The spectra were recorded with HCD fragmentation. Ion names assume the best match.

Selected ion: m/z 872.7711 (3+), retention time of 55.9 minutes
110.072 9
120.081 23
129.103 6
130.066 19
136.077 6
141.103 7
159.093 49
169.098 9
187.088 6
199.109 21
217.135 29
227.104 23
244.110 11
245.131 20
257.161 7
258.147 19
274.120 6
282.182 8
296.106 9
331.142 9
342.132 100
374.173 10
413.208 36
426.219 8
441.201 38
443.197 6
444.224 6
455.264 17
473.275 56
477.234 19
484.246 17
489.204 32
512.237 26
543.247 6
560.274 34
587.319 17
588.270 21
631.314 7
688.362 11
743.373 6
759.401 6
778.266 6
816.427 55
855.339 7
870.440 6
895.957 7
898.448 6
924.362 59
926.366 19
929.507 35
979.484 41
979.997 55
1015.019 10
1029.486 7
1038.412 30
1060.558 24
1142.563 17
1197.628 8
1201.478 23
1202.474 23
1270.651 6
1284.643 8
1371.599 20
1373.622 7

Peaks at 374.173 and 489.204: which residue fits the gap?
Peak-to-peak difference 115.031; matches aspartate (D), residue mass 115.027.

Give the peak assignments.
y(4) 473.275, y(5) +N 587.319, y(6) +T 688.362, y(7) +A 759.401, y(8) +G 816.427, y(9) +L 929.507, y(10) +M 1060.558, y(11) +H 1197.628, y(12) +S 1284.643, y(19)^2+ 979.484, y(20)^2+ +A 1015.019, b(2) +FP 245.131, b(3) +E 374.173, b(4) +D 489.204, b(5) +V 588.270, y(1)-18 129.103, y(2)-18 257.161, y(2)-17 258.147, y(4)-18 455.264, a(2) 217.135, a(5) 560.274, internal PAL 282.182, internal PED 342.132, internal PEDV 441.201, internal PEDVA 512.237, imm. H 110.072, imm. F 120.081

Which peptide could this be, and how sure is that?
1. FPEDVAPALGTSFSHMLGATNPTQK: 0.99

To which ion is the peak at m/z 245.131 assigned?
It is b(2) at m/z 245.131: the first 2 residues (FP), charge 1+.

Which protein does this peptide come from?
Complement C2 (C2, P06681), residues 212 to 236.